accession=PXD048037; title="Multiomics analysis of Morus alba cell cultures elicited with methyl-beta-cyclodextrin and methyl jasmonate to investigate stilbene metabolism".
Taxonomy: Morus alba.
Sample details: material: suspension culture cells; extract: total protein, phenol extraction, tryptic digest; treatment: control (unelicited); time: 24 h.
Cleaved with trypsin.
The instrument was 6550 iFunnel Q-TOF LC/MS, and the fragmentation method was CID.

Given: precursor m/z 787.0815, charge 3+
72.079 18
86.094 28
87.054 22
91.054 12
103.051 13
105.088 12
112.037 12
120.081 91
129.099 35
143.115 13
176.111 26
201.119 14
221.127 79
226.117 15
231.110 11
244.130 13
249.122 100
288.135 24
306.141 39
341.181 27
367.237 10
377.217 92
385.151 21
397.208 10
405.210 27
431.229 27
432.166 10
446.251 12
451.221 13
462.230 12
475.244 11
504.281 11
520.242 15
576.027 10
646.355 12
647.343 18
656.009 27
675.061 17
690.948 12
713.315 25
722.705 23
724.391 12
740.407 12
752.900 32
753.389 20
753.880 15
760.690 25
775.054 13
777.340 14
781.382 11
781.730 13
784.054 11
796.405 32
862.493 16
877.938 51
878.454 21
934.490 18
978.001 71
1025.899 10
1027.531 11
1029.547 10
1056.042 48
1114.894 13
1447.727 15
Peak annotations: y3 +YSK 397.21; y8 862.49; y12++ 647.34; y14++ +PG 724.39; y15++ +G 752.90; y16++ +S 796.41; y17++ +Y 877.94; y18++ +L 934.49; y19++ +S 978.00; y20++ +V 1027.53; y21++ +G 1056.04; b2 +FT 249.12; b3 +G 306.14; b4 +V 405.21; b2-H2O 231.11; b3-H2O 288.14; a2 221.13; a4 377.22; parent-NH3+++ 781.38; int DK 244.13; int DKP 341.18; immonium V 72.08; immonium L/I 86.09; immonium F 120.08
Sequences that fit:
#1 FTGVSLYSGPGMGDKPVGLVYSK (good)
Modifications: none | Calculated mass: 2358.1930 Da | Error: +12.6 ppm | Share of listed intensity explained: 58% | Bond coverage: 11 of 22 | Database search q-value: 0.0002 | Order not shown by the fragments: F1-T2, P10-G11, M12-K15, P16-V20, Y21-K23